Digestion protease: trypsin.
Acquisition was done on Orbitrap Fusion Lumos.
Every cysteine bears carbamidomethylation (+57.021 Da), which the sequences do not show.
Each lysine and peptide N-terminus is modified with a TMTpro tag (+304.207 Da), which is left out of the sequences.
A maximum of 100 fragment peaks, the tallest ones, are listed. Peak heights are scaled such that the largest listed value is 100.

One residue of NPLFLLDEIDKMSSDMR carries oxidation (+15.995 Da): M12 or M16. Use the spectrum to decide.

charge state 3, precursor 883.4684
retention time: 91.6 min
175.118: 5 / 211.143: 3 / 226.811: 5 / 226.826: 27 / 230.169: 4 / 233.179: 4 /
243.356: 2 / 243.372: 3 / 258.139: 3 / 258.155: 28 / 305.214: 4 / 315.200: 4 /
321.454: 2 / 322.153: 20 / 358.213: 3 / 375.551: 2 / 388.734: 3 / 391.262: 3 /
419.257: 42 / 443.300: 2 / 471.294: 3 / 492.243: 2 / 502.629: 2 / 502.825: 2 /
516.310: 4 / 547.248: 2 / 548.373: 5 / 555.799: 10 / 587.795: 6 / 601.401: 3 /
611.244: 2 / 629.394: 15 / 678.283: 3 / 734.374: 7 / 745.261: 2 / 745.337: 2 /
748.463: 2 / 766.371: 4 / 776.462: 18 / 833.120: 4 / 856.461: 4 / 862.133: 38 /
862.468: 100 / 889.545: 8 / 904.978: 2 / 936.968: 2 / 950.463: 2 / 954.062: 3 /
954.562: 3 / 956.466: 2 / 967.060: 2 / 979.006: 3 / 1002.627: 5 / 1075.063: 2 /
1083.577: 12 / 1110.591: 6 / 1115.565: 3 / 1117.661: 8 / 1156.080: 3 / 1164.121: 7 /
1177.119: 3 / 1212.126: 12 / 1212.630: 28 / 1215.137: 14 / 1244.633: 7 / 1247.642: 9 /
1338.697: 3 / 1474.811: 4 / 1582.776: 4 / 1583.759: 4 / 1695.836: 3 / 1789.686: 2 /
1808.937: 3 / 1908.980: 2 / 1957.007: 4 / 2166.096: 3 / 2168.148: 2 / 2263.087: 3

The modified residue is M16: NPLFLLDEIDKMSSDM(ox)R. Localization to M16 is in line with y2 at 322.153, y5 at 611.244 and b15++ at 1164.121; localization to M12 is not.

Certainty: high
Peaks accounted for: [(175.118, "y1"), (258.155, "y2-CH4SO"), (305.214, "intact tag"), (322.153, "y2"), (358.213, "int PLF"), (391.262, "a1"), (419.257, "b1"), (471.294, "int PLFL"), (516.310, "b2"), (547.248, "y5-CH4SO"), (555.799, "y7-CH4SO++"), (587.795, "y7++"), (601.401, "a3"), (611.244, "y5"), (629.394, "b3"), (678.283, "y6-CH4SO"), (734.374, "y10-CH4SO++"), (748.463, "a4"), (766.371, "y10++"), (776.462, "b4"), (862.133, "prec-CH4SO+++"), (862.468, "prec-CH4SO+++ isotope"), (889.545, "b5"), (936.968, "y13++"), (954.062, "b11++"), (954.562, "b11++ isotope"), (1002.627, "b6"), (1083.577, "y16-CH4SO++"), (1110.591, "y7-CH4SO"), (1115.565, "y16++"), (1117.661, "b7"), (1164.121, "b15++"), (1338.697, "y9-CH4SO"), (1474.811, "b10"), (1582.776, "y11-CH4SO"), (1808.937, "y13-CH4SO")]